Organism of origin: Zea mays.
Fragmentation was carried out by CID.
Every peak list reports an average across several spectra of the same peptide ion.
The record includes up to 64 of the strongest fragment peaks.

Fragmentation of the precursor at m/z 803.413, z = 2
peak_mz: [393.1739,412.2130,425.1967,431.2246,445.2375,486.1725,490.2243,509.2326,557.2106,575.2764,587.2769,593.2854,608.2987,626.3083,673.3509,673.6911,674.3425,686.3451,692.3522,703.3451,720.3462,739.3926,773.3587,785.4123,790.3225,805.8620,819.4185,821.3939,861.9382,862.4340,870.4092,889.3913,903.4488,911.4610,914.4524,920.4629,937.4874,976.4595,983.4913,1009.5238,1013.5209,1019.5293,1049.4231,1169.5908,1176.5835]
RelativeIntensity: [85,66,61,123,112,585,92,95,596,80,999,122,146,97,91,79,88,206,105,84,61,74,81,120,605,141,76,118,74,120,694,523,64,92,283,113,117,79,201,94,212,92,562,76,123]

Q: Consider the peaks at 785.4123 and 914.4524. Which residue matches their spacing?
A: The gap is 129.0401, which matches glutamate (E), residue mass 129.0426.

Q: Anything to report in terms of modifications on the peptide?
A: None to report.

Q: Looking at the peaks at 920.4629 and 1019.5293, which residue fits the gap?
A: That is a gap of 99.0664, so it matches valine (V) (residue mass 99.0684).

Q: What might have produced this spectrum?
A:
#1 SITQYVEVVPPMDK (confidence 99%)

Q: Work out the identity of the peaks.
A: 393.1739 = y3, 490.2243 = y4, 587.2769 = y5, 686.3451 = y6, 785.4123 = y7, 914.4524 = y8, 1013.5209 = y9, 1176.5835 = y10, 703.3451 = y12(2+), 593.2854 = b5, 692.3522 = b6, 821.3939 = b7, 920.4629 = b8, 1019.5293 = b9, 412.2130 = b4-18, 575.2764 = b5-18, 674.3425 = b6-18

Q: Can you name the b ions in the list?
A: b5, b6, b7, b8 and b9.

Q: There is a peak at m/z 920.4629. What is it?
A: That peak, m/z 920.4629, is b8: the first 8 residues (SITQYVEV), charge 1+.